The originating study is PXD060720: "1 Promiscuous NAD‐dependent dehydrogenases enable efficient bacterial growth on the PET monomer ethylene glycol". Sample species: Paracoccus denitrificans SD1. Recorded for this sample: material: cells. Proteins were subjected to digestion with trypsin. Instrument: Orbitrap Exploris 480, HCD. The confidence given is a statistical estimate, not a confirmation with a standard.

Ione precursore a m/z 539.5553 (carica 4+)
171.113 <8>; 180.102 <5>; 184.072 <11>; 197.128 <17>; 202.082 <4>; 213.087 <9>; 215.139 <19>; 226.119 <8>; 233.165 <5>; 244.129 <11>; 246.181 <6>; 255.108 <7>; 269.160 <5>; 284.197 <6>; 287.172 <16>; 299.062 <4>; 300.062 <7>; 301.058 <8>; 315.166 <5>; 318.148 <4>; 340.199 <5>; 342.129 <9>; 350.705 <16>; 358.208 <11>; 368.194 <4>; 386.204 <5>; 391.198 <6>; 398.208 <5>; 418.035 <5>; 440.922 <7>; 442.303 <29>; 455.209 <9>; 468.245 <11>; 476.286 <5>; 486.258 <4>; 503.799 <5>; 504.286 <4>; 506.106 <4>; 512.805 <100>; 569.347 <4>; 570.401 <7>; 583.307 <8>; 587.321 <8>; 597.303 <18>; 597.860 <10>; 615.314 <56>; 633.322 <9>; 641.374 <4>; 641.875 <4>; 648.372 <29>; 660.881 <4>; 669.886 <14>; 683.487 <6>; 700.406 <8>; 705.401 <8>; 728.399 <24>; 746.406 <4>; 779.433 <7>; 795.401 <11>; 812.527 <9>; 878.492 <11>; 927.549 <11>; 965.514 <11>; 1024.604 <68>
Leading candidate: EIDKFIAGSGLPDELKPVVK (confident, 99%)
PTMs: none
Molecular formula: C99H163N23O30
Monoisotopic mass: 2154.1936 Da
Mass error: -0.7 ppm
Backbone bonds with an ion: 14 of 19
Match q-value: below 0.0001
Source protein: DEAD/DEAH box helicase domain protein (Pden_1527, A1B283)
Taxon: Paracoccus denitrificans
Measured neutral mass: 2154.192 Da
Order not shown by the fragments: E1-K4, P17-V18, V19-K20
Interpreted peaks: 246.18 = y2; 442.30 = y4; 570.40 = y5; 683.49 = y6; 812.53 = y7; 927.55 = y8; 1024.60 = y9; 512.81 = y9++; 569.35 = y10++; 597.86 = y11++; 641.37 = y12++; 669.89 = y13++; 705.40 = y14++; 486.26 = b4; 633.32 = b5; 746.41 = b6; 503.80 = y9-H2O++; 504.29 = y9-NH3++; 660.88 = y13-H2O++; 468.25 = b4-H2O; 615.31 = b5-H2O; 728.40 = b6-H2O; 215.14 = a2; 171.11 = internal-GL; 184.07 = internal-GSG-H2O; 197.13 = internal-PV; 202.08 = internal-GSG; 213.09 = internal-PD; 244.13 = internal-DK; 315.17 = internal-GSGL; 342.13 = internal-PDE; 391.20 = internal-DKF; 583.31 = internal-PDELK; 641.88 = y12++ M+1